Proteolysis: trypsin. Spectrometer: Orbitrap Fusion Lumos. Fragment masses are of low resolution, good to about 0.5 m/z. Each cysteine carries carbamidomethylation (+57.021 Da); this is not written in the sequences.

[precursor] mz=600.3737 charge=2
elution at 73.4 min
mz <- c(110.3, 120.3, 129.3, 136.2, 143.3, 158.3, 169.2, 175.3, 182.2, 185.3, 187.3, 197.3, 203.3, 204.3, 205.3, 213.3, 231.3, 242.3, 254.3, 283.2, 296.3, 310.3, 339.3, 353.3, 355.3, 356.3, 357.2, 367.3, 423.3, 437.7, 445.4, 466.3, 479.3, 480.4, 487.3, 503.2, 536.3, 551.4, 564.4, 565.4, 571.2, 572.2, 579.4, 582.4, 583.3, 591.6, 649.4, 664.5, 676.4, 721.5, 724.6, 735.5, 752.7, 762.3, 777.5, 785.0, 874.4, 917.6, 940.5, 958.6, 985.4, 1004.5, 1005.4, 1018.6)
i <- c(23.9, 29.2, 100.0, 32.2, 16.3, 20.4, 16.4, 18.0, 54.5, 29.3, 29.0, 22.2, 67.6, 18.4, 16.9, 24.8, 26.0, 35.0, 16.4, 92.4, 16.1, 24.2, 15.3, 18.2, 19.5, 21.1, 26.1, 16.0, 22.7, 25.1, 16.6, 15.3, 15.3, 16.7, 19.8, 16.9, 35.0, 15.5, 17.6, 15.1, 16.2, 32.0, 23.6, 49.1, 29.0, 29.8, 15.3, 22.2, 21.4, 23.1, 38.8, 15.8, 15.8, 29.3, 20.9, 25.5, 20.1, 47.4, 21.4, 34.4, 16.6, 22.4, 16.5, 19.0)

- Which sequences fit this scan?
  IKPVLLGPVTY, high

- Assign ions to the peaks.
  182.2 -> y1, 283.2 -> y2, 479.3 -> y4, 536.3 -> y5, 649.4 -> y6, 762.3 -> y7, 958.6 -> y9, 242.3 -> b2, 339.3 -> b3, 551.4 -> b5, 664.5 -> b6, 721.5 -> b7, 917.6 -> b9, 1018.6 -> b10, 591.6 -> p-H2O^2, 136.2 -> immonium Y